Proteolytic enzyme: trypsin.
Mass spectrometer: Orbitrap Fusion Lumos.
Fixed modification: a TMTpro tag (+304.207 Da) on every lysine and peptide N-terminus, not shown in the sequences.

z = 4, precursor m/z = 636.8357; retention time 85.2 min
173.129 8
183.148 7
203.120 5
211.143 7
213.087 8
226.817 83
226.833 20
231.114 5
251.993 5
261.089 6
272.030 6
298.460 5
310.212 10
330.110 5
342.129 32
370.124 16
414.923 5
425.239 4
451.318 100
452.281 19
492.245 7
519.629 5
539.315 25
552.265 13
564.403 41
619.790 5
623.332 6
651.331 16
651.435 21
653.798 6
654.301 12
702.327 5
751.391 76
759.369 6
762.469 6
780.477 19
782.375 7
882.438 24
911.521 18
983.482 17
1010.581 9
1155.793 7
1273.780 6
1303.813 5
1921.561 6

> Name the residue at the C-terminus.
Lysine, K.

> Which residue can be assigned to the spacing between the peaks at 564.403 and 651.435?
The separation is 87.032, consistent with serine (S) at residue mass 87.032.

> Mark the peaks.
451.318 y1 +K, 564.403 y2 +I, 651.435 y3 +S, 780.477 y4 +E, 911.521 y5 +M, 1010.581 y6 +V, 452.281 b1 +F, 539.315 b2 +S, 751.391 b4 +PD, 882.438 b5 +M, 983.482 b6 +T, 762.469 y4-H2O, 183.148 internal PI-CO, 203.120 internal VM-CO, 211.143 internal PI, 213.087 internal PD, 231.114 internal VM, 261.089 internal ME, 310.212 internal PIV, 342.129 internal PED, 425.239 internal DPIV, 552.265 internal PEDPI, 651.331 internal PEDPIV

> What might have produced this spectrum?
FSPDMTPEDPIVMESIK 99%

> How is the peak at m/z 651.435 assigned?
m/z 651.435 is due to y3, that is, the last 3 residues (SIK), charge 1+.

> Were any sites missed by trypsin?
No, none.

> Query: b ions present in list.
b1, b2, b4, b5 and b6.